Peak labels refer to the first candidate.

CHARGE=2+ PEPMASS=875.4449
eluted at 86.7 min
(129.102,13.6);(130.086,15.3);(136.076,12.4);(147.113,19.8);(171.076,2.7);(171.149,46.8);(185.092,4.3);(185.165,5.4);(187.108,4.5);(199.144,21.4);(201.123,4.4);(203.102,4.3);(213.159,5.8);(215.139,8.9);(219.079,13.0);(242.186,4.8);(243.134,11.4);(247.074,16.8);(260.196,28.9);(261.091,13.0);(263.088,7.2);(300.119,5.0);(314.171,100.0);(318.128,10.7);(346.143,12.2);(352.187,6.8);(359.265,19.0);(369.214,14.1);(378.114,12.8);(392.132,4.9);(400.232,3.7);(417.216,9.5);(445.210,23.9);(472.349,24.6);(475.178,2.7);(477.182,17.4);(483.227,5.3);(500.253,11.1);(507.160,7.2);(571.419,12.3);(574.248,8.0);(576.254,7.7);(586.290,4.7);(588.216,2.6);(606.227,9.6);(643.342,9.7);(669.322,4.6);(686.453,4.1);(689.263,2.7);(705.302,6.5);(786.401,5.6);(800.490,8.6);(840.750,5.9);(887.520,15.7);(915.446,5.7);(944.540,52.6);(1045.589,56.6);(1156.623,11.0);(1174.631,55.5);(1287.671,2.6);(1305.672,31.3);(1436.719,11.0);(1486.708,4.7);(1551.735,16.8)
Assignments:
| m/z | ion |
|---|---|
| 147.113 | y1 +K |
| 260.196 | y2 +I |
| 359.265 | y3 +V |
| 472.349 | y4 +L |
| 571.419 | y5 +V |
| 800.490 | y7 +ND |
| 887.520 | y8 +S |
| 944.540 | y9 +G |
| 1045.589 | y10 +T |
| 1174.631 | y11 +E |
| 1305.672 | y12 +M |
| 1436.719 | y13 +M |
| 1551.735 | y14 +D |
| 199.144 | b2 +VV |
| 314.171 | b3 +D |
| 445.210 | b4 +M |
| 576.254 | b5 +M |
| 129.102 | y1-H2O |
| 130.086 | y1-NH3 |
| 242.186 | y2-H2O |
| 1156.623 | y11-H2O |
| 1287.671 | y12-H2O |
| 171.149 | a2 |
| 417.216 | a4 |
| 185.165 | int VL-CO |
| 213.159 | int VL |
| 219.079 | int DM-CO |
| 247.074 | int DM |
| 261.091 | int ME |
| 263.088 | int MM |
| 346.143 | int VDM |
| 378.114 | int DMM |
| 392.132 | int MME |
| 477.182 | int VDMM |
| 507.160 | int DMME |
Top candidate: VVDMMETGSNDVLVIK - confident, 99%
Modifications: none; Monoisotopic mass: 1748.8689 Da; Bond coverage: 13 of 15; Source protein: Ribosome maturation factor RimM (rimM, P0A7X8); Protein's organism: Escherichia coli; Precursor neutral mass: 1748.875 Da

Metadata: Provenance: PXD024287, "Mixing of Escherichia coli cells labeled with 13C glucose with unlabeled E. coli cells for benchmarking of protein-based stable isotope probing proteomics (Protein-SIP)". organism=Escherichia coli. Benchmark for protein-based stable isotope probing (Protein-SIP) algorithms. Escherichia coli was grown to near-complete labeling on M9 glucose in which 1% or 10% of the glucose was single-carbon (13C2) or fully labeled (13C1-6) 13C glucose, in triplicate cultures. Labeled cells were then mixed with unlabeled cells at fixed ratios (50% to 99% unlabeled) to test quantification of partial labeling. Recorded for this sample: strain: K-12; material: cell pellet; medium: M9 minimal medium with glucose. enzyme=trypsin. Measured on Q Exactive Plus (HCD).